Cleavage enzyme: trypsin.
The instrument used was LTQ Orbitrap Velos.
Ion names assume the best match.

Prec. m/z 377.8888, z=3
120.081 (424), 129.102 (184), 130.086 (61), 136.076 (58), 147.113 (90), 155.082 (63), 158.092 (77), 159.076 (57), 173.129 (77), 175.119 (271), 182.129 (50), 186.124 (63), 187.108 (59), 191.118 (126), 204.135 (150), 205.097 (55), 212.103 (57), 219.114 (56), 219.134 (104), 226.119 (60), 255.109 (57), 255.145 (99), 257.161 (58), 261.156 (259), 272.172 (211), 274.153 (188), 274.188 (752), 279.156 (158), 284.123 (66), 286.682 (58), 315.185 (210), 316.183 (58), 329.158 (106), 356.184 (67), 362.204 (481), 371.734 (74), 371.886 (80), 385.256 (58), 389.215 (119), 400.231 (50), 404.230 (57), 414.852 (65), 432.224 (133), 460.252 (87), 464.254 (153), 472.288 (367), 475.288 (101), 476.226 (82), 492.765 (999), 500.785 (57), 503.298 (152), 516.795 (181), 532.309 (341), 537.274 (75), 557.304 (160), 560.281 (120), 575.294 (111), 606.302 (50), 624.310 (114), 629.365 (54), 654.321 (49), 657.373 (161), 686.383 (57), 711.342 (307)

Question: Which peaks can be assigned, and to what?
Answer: 147.113 y1 +K, 204.135 y2 +G, 261.156 y3 +G, 362.204 y4 +T, 475.288 y5 +L, 532.309 y6 +G, 629.365 y7 +P, 315.185 y7^2+, 686.383 y8 +G, 516.795 y11^2+ +KAF, 503.298 b5, 657.373 b7 +PG, 129.102 y1-18, 130.086 y1-17, 186.124 y2-18, 187.108 y2-17, 371.886 p-18^3+, 212.103 internal GPG, 404.230 internal KAFG, 120.081 immonium F

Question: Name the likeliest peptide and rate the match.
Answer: VKAFGPGLTGGK (prob. 99%)

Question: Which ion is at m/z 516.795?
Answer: Assignment for m/z 516.795: y11^2+, i.e. the last 11 residues (KAFGPGLTGGK), charge 2+.

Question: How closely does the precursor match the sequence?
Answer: Taking 377.8889 as the calculated m/z, the error equals -0.2 ppm.

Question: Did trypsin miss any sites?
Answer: 1, on the C-terminal side of K2.